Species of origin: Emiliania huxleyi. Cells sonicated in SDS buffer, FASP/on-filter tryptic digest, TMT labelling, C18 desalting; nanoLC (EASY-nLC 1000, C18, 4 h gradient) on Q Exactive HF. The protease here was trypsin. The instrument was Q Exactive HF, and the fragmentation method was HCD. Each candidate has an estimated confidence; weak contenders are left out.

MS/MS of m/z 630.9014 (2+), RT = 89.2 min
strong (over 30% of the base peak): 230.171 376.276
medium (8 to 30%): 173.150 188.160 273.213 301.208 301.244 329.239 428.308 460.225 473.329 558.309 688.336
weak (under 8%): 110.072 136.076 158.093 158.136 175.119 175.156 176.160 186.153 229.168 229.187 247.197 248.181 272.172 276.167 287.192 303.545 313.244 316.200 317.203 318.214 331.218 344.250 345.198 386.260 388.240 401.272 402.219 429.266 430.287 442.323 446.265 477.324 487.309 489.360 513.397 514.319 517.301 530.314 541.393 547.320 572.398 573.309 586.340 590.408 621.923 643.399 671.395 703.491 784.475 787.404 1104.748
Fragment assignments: y1 376.276, y2 477.324, y3 590.408, y4 703.491, b1 301.208, b2 429.266, b3 558.309, b4 671.395, b5 784.475, y3-H2O 572.398, a1 273.213, a2 401.272, a3 530.314, a4 643.399, cleaved tag 230.171
Top hit: (tmt)-AQEILTK(tmt)
Match confidence: near certain
Precursor mass error: +2.2 ppm; Share of listed intensity explained: 44%; Backbone bonds with an ion: 6 of 6; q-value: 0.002; Observed mass: 1259.788 Da; Residues whose order the peaks leave open: none